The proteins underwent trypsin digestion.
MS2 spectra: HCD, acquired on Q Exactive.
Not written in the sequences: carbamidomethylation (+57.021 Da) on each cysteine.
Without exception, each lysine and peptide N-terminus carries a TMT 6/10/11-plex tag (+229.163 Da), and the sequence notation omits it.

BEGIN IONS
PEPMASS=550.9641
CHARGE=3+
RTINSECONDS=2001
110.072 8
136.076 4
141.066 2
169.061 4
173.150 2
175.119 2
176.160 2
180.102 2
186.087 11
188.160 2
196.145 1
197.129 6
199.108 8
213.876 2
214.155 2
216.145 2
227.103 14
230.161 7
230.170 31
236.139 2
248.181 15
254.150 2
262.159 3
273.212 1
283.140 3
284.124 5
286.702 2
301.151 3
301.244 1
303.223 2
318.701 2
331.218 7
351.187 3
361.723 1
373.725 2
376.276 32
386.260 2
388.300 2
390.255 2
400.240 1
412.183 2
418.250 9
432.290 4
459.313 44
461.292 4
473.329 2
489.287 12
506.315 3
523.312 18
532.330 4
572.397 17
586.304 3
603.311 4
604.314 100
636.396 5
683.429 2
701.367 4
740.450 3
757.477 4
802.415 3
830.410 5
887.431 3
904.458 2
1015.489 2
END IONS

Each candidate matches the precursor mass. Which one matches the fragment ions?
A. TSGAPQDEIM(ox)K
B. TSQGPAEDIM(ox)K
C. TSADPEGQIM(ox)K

(C)

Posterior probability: 0.99
Ions assigned:
m/z 376.276: y1 +K
m/z 523.312: y2 +M(ox)
m/z 262.159: y2^2
m/z 636.396: y3 +I
m/z 318.701: y3^2
m/z 331.218: b1 +T
m/z 418.250: b2 +S
m/z 489.287: b3 +A
m/z 604.314: b4 +D
m/z 701.367: b5 +P
m/z 830.410: b6 +E
m/z 887.431: b7 +G
m/z 1015.489: b8 +Q
m/z 459.313: y2-CH4SO
m/z 230.161: y2-CH4SO^2
m/z 572.397: y3-CH4SO
m/z 286.702: y3-CH4SO^2
m/z 757.477: y5-CH4SO
m/z 400.240: b2-H2O
m/z 586.304: b4-H2O
m/z 303.223: a1
m/z 390.255: a2
m/z 461.292: a3
m/z 802.415: a6
m/z 186.087: int GQ
m/z 199.108: int PE-CO
m/z 227.103: int PE
m/z 284.124: int ADP
m/z 412.183: int PEGQ
m/z 230.170: intact tag